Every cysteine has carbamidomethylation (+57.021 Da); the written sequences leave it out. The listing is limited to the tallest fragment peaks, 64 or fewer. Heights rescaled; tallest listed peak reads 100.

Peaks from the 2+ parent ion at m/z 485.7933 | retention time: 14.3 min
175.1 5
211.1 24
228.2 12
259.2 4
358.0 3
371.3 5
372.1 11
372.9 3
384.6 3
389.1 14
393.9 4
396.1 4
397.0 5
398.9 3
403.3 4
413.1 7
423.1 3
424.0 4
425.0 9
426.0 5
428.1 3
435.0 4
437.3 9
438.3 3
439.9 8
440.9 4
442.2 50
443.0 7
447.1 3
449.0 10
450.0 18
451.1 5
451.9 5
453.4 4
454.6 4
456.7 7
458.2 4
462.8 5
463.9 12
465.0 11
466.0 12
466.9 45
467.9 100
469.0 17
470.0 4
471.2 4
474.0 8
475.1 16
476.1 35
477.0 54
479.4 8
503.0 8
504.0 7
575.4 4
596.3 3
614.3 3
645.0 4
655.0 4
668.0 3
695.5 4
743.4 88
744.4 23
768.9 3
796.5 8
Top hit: ARPAVTVTR
Certainty: high
Other possibilities: nothing close
Modified residues: none | Molecular formula: C41H75N15O12 | Precursor mass error: +0.1 ppm | Intensity explained: 36% | Cleavages seen: 6 of 8 | Measured neutral mass: 969.572 Da | Order not fixed by the main ion series: A1-R2, P3-A4
Peaks accounted for: 175.1 = y1 | 211.1 = b2-NH3 | 228.2 = b2 | 259.2 = y2-NH3 | 372.1 = y7++ | 458.2 = y4-H2O | 476.1 = y4 | 477.0 = precursor-H2O++ | 575.4 = y5 | 596.3 = b6 | 695.5 = b7 | 743.4 = y7 | 744.4 = y7 isotope | 796.5 = b8

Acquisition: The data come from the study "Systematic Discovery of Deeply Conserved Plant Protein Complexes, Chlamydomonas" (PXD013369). organism=Chlamydomonas reinhardtii. Recorded for this sample: run type: fraction series; material: whole cells; fraction: 50. Protease for the digest: trypsin. MS/MS fragmentation: CID. Fragment masses are of low resolution, good to about 0.5 m/z.